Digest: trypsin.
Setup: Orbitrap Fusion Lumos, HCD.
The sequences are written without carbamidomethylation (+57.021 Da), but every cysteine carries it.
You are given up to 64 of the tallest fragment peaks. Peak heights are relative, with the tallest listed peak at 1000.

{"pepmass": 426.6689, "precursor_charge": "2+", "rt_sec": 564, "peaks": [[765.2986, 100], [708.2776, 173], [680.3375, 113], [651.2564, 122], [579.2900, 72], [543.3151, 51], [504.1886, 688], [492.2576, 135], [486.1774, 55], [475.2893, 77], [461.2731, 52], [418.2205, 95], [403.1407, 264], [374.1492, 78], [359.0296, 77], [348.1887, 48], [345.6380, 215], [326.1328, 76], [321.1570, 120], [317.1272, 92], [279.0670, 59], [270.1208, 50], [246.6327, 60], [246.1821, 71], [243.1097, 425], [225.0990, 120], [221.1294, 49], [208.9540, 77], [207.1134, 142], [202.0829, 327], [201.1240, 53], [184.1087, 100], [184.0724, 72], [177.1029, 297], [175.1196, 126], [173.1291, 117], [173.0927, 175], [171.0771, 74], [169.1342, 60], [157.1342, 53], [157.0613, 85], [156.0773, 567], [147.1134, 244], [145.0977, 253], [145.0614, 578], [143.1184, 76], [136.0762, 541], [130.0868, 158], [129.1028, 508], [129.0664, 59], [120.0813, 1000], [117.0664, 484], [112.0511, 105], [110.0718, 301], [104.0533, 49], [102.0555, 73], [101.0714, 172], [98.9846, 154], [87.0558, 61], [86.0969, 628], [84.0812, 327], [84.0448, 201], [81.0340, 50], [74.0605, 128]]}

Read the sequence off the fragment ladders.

The precursor ion at m/z 426.6689 carries charge 2+, so its neutral mass is 851.323 Da.

y ladder, starting at 19.018 for water plus a proton, read from the C-terminus:
y1 156.0773: +137.0595 = H
y2 243.1097: +87.0324 = S
y3 403.1407: +160.0310 = C(+57.02)
y4 504.1886: +101.0479 = T
y5 651.2564: +147.0678 = F
y6 708.2776: +57.0212 = G
y7 765.2986: +57.0210 = G
Whole peptide (MH+) minus the last y ion: 87.03 = S

The b ions, taken from the N-terminus, build up from a proton (1.007):
b2 145.0614: +144.0541 = a gap (could be G + S, in either order)
b3 202.0829: +57.0215 = G

The peptide in the match is SGGFTCSH, at 851.323 Da by calculation.

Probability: 0.99
Fragment ions:
- imm. T, 74.0605
- imm. H, 110.0718
- a2, 117.0664
- imm. F, 120.0813
- b2, 145.0614
- y1, 156.0773
- b3-H2O, 184.0724
- b3, 202.0829
- y2-H2O, 225.0990
- y2, 243.1097
- y5-H2O++, 317.1272
- y5++, 326.1328
- y6-H2O++, 345.6380
- y7-H2O++, 374.1492
- y3, 403.1407
- y4-H2O, 486.1774
- y4, 504.1886
- y5, 651.2564
- y6, 708.2776
- y7, 765.2986